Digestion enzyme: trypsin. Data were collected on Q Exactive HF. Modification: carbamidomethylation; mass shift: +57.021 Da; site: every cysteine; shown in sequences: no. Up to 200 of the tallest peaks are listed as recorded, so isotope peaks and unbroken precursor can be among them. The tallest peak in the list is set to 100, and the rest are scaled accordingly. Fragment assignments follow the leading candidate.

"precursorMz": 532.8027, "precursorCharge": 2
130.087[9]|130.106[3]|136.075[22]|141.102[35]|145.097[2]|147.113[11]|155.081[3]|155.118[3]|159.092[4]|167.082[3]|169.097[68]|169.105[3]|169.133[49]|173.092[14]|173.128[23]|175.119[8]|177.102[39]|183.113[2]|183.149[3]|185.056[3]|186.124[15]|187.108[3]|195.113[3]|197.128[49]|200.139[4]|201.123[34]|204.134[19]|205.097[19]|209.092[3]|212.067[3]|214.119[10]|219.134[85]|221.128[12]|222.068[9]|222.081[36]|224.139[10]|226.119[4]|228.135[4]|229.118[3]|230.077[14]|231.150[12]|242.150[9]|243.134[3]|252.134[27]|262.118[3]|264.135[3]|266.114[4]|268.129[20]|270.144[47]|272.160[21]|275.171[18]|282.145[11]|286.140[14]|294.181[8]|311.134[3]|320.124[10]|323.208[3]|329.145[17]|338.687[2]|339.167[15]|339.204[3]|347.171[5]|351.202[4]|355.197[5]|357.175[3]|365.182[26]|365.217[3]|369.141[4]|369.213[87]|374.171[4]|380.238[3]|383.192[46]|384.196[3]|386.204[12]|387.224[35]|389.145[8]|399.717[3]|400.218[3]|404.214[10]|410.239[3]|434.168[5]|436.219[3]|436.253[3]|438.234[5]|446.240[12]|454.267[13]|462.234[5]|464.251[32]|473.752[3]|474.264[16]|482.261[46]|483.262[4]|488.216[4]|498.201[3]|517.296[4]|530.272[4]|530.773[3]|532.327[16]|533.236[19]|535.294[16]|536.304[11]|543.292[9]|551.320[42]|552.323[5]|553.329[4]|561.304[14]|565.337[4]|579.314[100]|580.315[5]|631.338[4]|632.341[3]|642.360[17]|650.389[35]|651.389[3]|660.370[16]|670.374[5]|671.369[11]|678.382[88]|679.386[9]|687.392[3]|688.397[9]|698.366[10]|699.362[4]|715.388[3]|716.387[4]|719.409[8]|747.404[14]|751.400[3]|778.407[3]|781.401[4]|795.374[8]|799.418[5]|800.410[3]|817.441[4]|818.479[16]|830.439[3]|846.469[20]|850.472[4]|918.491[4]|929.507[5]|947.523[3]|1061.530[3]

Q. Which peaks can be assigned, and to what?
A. y(2) (219.134), y(4) (387.224), b(2) (197.128), b(3) (294.181), b(5) (482.261), b(6) (579.314), b(7) (678.382), b(9) (846.469), b(10) (947.523), y(2)-H2O (201.123), y(3)-H2O (272.160), y(4)-H2O (369.213), y(6)-H2O (565.337), y(9)-H2O (850.472), b(5)-H2O (464.251), b(6)-H2O (561.304), b(7)-H2O (660.370), b(10)-H2O (929.507), a(2) (169.133), a(5) (454.267), a(6) (551.320), a(7) (650.389), a(9) (818.479), int. PA-CO (141.102), int. AT-CO (145.097), int. AT-H2O (155.081), int. PA (169.097), int. AT (173.092), int. PP (195.113), int. PAT-H2O (252.134), int. PPS-H2O (264.135), int. PST-H2O (268.129), int. PAT (270.144), int. PPS (282.145), int. PST (286.140), int. PVPA (365.217), int. PPST (383.192), int. PPST iso1 (384.196), b(5) iso1 (483.262), a(6) iso1 (552.323), a(6) iso2 (553.329), b(6) iso1 (580.315), a(7) iso1 (651.389), b(7) iso1 (679.386)

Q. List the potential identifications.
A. VPPSTPVPATV
Confidence: very likely, 95%
Next best: PVPSTPVPATV (long shot, 5%)
Two adjacent residues could be the other way round.

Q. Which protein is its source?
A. AAA+ ATPase domain-containing protein (KK1_027962, A0A151S648), residues 666 to 676.